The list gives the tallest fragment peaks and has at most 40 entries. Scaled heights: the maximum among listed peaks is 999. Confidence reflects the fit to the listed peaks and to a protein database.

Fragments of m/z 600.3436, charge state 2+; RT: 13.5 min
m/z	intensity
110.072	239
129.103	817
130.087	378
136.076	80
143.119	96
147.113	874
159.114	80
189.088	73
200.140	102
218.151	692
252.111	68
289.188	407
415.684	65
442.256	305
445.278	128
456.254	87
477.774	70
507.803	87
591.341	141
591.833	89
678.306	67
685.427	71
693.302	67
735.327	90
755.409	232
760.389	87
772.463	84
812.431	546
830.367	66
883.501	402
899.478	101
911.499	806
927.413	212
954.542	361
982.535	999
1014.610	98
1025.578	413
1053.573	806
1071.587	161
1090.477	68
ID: GLIREGEGVAAK (very high)
Monoisotopic mass: 1198.6670 Da
Intensity explained: 80%
Bond coverage: 6 of 11
Residues the ladder does not order: G1-R4, E5-E7
Ion assignments: 129.103: y1-H2O, 130.087: y1-NH3, 143.119: a2, 147.113: y1, 200.140: y2-H2O, 218.151: y2, 289.188: y3, 445.278: y5, 456.254: b9^2, 591.341: prec-H2O^2, 591.833: prec-NH3^2, 755.409: b7, 760.389: y8, 812.431: b8, 883.501: a9, 911.499: b9, 954.542: a10, 982.535: b10, 1025.578: a11, 1053.573: b11

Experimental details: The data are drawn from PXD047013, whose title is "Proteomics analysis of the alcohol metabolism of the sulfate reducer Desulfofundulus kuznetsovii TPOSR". Taxonomy: Desulfofundulus sp. TPOSR. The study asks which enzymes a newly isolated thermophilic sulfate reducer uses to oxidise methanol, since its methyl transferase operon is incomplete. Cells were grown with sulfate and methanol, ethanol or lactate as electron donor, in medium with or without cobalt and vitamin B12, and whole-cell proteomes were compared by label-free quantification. Proteins were digested with trypsin. The measurements used Orbitrap Exploris 480 as the mass spectrometer and HCD for fragmentation.